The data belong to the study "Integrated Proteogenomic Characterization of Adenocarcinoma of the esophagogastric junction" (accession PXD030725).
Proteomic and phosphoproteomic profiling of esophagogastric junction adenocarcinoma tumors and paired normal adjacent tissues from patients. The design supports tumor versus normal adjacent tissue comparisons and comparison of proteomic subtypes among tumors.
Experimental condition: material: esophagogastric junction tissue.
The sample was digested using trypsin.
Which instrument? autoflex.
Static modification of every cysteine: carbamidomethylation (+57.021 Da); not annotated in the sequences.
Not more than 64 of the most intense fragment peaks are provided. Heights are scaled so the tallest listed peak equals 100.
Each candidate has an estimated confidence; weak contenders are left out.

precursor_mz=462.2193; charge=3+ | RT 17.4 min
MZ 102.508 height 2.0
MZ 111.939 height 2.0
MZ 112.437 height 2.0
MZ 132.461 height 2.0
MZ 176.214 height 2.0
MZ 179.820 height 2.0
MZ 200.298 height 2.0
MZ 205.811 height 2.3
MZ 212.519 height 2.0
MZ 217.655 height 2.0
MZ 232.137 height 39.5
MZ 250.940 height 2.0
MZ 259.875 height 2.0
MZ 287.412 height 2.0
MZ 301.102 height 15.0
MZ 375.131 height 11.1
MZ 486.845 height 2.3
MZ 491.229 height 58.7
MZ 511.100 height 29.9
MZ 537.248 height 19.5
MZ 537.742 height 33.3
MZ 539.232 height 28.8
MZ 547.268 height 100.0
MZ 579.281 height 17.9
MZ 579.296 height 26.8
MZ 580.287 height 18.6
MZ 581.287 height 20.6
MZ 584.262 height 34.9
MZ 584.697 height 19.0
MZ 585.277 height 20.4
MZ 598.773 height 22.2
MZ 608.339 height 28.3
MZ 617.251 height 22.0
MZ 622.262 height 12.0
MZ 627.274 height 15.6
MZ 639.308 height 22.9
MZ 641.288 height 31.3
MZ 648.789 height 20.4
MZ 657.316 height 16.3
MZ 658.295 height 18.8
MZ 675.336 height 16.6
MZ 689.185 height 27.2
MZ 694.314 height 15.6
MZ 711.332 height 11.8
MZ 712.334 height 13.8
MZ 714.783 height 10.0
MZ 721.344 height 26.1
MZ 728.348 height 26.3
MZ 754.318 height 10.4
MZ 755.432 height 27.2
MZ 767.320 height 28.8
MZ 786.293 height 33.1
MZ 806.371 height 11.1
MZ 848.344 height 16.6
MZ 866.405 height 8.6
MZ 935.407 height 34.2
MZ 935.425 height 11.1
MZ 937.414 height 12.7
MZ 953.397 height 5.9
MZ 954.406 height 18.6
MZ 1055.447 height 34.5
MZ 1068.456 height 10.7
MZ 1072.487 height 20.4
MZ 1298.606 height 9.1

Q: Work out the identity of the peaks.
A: {"y5+": 547.268, "y6+ +Q": 675.336, "y7+ +M": 806.371, "y8+ +E": 935.407, "y9+ +H": 1072.487, "y11++ +QI": 657.316, "b5+": 579.296, "b8+ +MQD": 953.397, "y6-NH3+": 658.295, "y9-NH3+": 1055.447, "y11-NH3++": 648.789}

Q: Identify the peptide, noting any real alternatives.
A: AQIHEMQDLGDK
Confidence: almost certain
Other contenders: none

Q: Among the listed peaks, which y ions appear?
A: y5, y6, y7, y8, y9 and y11.

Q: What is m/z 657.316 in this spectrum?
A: What appears at m/z 657.316 is y11++, namely the last 11 residues (QIHEMQDLGDK), charge 2+.

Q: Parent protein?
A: Lon protease homolog, mitochondrial (LONP1, P36776), residues 192 to 203.

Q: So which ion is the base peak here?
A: The m/z 547.268 peak is y5+, meaning the last 5 residues (DLGDK), charge 1+.